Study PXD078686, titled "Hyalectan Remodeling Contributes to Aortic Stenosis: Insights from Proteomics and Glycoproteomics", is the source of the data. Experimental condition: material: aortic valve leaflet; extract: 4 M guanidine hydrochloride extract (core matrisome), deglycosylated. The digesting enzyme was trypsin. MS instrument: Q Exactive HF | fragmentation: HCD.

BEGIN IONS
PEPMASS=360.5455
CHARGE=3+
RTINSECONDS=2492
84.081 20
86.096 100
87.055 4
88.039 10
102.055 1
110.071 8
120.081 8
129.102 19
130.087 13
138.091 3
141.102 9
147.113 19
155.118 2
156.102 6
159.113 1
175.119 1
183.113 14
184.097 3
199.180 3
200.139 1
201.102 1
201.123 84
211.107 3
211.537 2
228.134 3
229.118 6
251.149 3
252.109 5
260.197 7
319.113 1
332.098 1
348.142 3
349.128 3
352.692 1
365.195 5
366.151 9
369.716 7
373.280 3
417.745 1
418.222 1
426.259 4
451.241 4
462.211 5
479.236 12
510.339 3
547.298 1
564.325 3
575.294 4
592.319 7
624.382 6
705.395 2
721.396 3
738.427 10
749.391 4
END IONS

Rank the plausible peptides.
DLLNNHILK [confident, 99%]

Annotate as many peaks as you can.
86.096: immonium L/I, 201.123: a2+, 84.081: immonium K-NH3, 147.113: y1+, 129.102: y1-H2O+, 130.087: y1-NH3+, 479.236: internal LNNH, 88.039: a1+, 738.427: y6+, 366.151: internal NNH, 110.071: immonium H, 260.197: y2+, 369.716: y6++, 229.118: b2+, 624.382: y5+, 365.195: internal NHI, 252.109: internal NH, 426.259: y7++, 87.055: immonium N, 228.134: internal LN, 721.396: y6-NH3+, 211.107: b2-H2O+, 251.149: internal HI, 510.339: y4+, 373.280: y3+, 417.745: y7-NH3++, 200.139: internal LN-CO